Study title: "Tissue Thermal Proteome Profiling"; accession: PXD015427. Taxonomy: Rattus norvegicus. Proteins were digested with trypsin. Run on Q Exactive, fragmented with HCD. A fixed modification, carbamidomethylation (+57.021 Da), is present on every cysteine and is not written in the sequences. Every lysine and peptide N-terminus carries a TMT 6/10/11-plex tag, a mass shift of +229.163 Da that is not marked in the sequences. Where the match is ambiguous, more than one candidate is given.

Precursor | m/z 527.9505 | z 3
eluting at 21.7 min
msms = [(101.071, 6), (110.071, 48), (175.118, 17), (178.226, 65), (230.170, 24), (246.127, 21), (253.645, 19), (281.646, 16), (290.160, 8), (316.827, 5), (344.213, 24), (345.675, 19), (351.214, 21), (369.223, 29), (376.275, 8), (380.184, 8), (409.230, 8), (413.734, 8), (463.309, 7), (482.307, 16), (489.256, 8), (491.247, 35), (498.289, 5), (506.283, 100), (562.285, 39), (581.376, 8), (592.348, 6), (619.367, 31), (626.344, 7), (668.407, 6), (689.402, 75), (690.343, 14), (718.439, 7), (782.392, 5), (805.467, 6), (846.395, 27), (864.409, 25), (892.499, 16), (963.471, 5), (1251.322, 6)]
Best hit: NM(+15.99)AQSSVLPPRH
Estimated confidence: very strong, 99%
Other contenders: nothing close
Calculated mass: 1580.8296 Da
Intensity explained: 59%
Bonds covered: 9 of 11
Species: Rattus norvegicus
Precursor neutral mass: 1580.830 Da
Order taken from the database: P10-H12
Peaks accounted for:
y4	506.283
immonium H	110.071
b3	562.285
b2	491.247
y5	619.367
b6-H2O	846.395
b6	864.409
b1	344.213
intact tag	230.170
int(PPR)	351.214
y4++	253.645
y8	892.499
b4	690.343
y4-NH3	489.256
y3	409.230
y6	718.439
b4-CH4SO	626.344
y7	805.467
immonium Q	101.071
b3-CH4SO	498.289
b7	963.471